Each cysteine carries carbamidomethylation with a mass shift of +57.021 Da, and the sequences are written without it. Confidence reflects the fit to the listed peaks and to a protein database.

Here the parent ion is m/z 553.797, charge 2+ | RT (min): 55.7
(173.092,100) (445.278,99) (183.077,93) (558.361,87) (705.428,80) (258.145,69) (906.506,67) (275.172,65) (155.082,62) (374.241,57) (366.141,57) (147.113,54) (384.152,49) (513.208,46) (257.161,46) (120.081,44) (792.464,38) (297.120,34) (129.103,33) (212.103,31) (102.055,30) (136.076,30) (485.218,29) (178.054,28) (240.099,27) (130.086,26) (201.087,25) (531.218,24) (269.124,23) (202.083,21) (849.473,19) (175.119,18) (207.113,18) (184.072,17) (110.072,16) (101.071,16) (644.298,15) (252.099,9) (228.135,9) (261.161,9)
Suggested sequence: EAGGSFLAVQK
Match confidence: 0.99
PTMs: none | Elemental formula: C49H79N13O16 | Protein match: non-specific serine/threonine protein kinase (RchiOBHm_Chr5g0025891, A0A2P6Q8P7) | Location: 527-537 | Stretches of unproven order: E1-A2
Fragment assignments: 101.071 (immonium Q); 102.055 (a1); 120.081 (immonium F); 129.103 (y1-H2O); 130.086 (y1-NH3); 147.113 (y1); 173.092 (a2); 183.077 (b2-H2O); 184.072 (internal GGS-H2O); 201.087 (b2); 202.083 (internal GGS); 228.135 (internal VQ); 240.099 (b3-H2O); 257.161 (y2-H2O); 258.145 (y2-NH3); 261.161 (internal FL); 275.172 (y2); 297.120 (b4-H2O); 374.241 (y3); 384.152 (b5-H2O); 445.278 (y4); 531.218 (b6-H2O); 558.361 (y5); 705.428 (y6); 792.464 (y7); 906.506 (y9)

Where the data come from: The sample comes from Rosa x damascena. Sample details: material: stem cell-derived exosome; extract: SDS-PAGE in-gel tryptic digest. The enzyme used for digestion was trypsin. The experiment used Q Exactive as its mass spectrometer.